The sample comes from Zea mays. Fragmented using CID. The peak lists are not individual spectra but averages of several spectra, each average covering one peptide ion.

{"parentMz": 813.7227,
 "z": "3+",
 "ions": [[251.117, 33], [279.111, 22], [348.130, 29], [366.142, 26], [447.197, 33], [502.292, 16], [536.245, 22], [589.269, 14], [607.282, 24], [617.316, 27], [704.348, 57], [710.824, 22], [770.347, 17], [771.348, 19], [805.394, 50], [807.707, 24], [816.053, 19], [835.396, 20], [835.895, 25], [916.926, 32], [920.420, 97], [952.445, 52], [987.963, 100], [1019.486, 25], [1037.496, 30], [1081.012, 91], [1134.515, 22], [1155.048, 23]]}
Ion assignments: 502.29 (y4), 617.32 (y5), 704.35 (y6), 805.39 (y7), 920.42 (y8), 1019.49 (y9), 1134.52 (y10), 771.35 (y13++), 835.40 (y14++), 916.93 (y15++), 952.45 (y16++), 987.96 (y17++), 1037.50 (y18++), 1081.01 (y19++), 279.11 (b2), 366.14 (b3), 536.25 (b5), 607.28 (b6), 770.35 (b7), 710.82 (b12++), 348.13 (b3-H2O), 447.20 (b4-H2O), 589.27 (b6-H2O), 251.12 (a2), 807.71 (prec-H2O+++), 835.90 (y14++ isotope)
Ranked matches: {"MFSVAAYKPYFDVDTSDVVER": "99%"}
Modifications: none
Elemental formula: C111H163N25O35S
Bonds covered: 14 of 20
Residues the ladder does not order: M1-F2, P9-F11, V18-R21